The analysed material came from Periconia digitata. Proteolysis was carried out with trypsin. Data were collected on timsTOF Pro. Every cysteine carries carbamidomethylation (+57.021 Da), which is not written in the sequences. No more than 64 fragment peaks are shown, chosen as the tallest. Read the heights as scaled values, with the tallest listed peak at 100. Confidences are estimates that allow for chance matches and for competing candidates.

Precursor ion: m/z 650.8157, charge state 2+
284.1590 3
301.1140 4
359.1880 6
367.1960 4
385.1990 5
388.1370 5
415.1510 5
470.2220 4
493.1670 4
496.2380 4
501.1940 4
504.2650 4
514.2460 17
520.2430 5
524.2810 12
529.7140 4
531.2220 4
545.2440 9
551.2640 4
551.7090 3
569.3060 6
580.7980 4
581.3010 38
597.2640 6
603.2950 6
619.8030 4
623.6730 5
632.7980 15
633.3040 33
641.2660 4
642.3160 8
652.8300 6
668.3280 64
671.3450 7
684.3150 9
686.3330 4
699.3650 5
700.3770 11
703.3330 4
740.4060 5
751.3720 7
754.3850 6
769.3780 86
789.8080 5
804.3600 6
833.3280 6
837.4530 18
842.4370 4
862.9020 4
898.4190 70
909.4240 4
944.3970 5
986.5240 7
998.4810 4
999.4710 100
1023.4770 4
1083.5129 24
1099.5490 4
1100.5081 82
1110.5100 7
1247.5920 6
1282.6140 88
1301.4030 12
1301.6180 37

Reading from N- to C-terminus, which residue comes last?
R (arginine).

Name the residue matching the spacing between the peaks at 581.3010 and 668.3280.
The gap amounts to 87.0270; the matching residue is serine (S) at residue mass 87.0320.

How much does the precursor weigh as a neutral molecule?
With 1.00728 as the proton mass, (m/z − 1.00728) × 2 = 1299.617 Da.

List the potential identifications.
- SLTTETSGSYVR, confident, 99%

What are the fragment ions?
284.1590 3 b3-H2O
301.1140 4 unknown
359.1880 6 unknown
367.1960 4 unknown
385.1990 5 y7 2+
388.1370 5 unknown
415.1510 5 unknown
470.2220 4 unknown
493.1670 4 unknown
496.2380 4 unknown
501.1940 4 unknown
504.2650 4 unknown
514.2460 17 b5-H2O
520.2430 5 unknown
524.2810 12 y4
529.7140 4 unknown
531.2220 4 unknown
545.2440 9 unknown
551.2640 4 unknown
551.7090 3 unknown
569.3060 6 unknown
580.7980 4 unknown
581.3010 38 y5
597.2640 6 unknown
603.2950 6 unknown
619.8030 4 unknown
623.6730 5 unknown
632.7980 15 unknown
633.3040 33 b6
641.2660 4 unknown
642.3160 8 precursor-NH3 2+
652.8300 6 unknown
668.3280 64 y6
671.3450 7 unknown
684.3150 9 unknown
686.3330 4 unknown
699.3650 5 unknown
700.3770 11 unknown
703.3330 4 unknown
740.4060 5 unknown
751.3720 7 y7-H2O
754.3850 6 unknown
769.3780 86 y7
789.8080 5 unknown
804.3600 6 unknown
833.3280 6 unknown
837.4530 18 unknown
842.4370 4 unknown
862.9020 4 unknown
898.4190 70 y8
909.4240 4 unknown
944.3970 5 unknown
986.5240 7 unknown
998.4810 4 unknown
999.4710 100 y9
1023.4770 4 unknown
1083.5129 24 y10-NH3
1099.5490 4 unknown
1100.5081 82 y10
1110.5100 7 unknown
1247.5920 6 unknown
1282.6140 88 unknown
1301.4030 12 unknown
1301.6180 37 unknown

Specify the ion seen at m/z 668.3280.
m/z 668.3280 is due to y6, that is, the last 6 residues (SGSYVR), charge 1+.

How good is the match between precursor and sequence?
By calculation the m/z is 650.8226, which means an error of -10.6 ppm.

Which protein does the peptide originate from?
AAA+ ATPase domain-containing protein (PDIGIT_LOCUS14891, A0A9W4XX01), residues 469 to 480.

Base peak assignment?
m/z 999.4710, ion y9, the last 9 residues (TETSGSYVR), charge 1+.